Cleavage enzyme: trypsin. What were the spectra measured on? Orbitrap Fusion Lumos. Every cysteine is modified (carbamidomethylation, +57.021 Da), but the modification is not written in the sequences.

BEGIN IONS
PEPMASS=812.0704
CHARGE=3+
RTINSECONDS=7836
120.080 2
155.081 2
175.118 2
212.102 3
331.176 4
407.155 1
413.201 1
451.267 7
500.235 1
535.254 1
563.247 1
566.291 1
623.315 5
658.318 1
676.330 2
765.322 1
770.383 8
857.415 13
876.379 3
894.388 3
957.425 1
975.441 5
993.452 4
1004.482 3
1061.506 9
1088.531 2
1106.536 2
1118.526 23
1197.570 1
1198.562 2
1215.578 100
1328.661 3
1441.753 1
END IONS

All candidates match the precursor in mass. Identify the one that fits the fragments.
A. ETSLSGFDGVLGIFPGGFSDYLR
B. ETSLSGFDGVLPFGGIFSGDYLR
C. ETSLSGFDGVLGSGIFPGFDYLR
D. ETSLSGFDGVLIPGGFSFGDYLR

D, ETSLSGFDGVLIPGGFSFGDYLR. Matched fragment ions of the b and y series: 9 for A, 10 for B, 9 for C and 15 for D.

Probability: 99%
Annotated peaks: 120.080 -> imm. F, 155.081 -> PG internal, 175.118 -> y1, 212.102 -> PGG internal, 407.155 -> SGFD internal, 413.201 -> b4-H2O, 451.267 -> y3, 500.235 -> b5-H2O, 566.291 -> y4, 623.315 -> y5, 770.383 -> y6, 857.415 -> y7, 876.379 -> b9-H2O, 894.388 -> b9, 975.441 -> b10-H2O, 993.452 -> b10, 1004.482 -> y8, 1061.506 -> y9, 1088.531 -> b11-H2O, 1106.536 -> b11, 1118.526 -> y10, 1197.570 -> y11-H2O, 1198.562 -> y11-NH3, 1215.578 -> y11, 1328.661 -> y12, 1441.753 -> y13